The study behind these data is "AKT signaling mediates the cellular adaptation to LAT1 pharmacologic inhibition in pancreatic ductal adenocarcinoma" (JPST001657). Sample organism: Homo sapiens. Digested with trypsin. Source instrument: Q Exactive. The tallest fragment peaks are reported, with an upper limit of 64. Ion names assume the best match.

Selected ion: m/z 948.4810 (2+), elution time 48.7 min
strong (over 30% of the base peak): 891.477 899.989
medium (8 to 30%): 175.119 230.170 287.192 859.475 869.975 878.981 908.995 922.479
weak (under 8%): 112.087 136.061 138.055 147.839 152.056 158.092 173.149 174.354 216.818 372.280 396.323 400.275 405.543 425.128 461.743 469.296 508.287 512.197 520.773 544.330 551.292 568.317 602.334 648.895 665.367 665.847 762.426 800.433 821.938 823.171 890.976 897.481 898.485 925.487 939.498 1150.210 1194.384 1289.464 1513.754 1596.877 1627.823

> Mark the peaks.
175.119 (y1) | 568.317 (y5) | 665.367 (y6) | 762.426 (y7) | 859.475 (y8) | 508.287 (y9 2+) | 287.192 (b1) | 400.275 (b2) | 158.092 (y1-NH3) | 551.292 (y5-NH3) | 469.296 (b3-H3PO4) | 939.498 (b7-H3PO4) | 372.280 (a2) | 112.087 (imm(R-NH3)) | 230.170 (intact tag)

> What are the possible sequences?
(tmt)-GLS(ph)GPC(cam)RPPPPPQAR, 0.99

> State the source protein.
Serine/threonine-protein kinase 17A (STK17A, Q9UEE5), residues 26 to 40.

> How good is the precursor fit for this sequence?
The computed m/z is 948.4793; the error is therefore +1.8 ppm.

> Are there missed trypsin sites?
It has none.

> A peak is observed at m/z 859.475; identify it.
The signal at m/z 859.475 corresponds to y8, namely the last 8 residues (PPPPPQAR), charge 1+.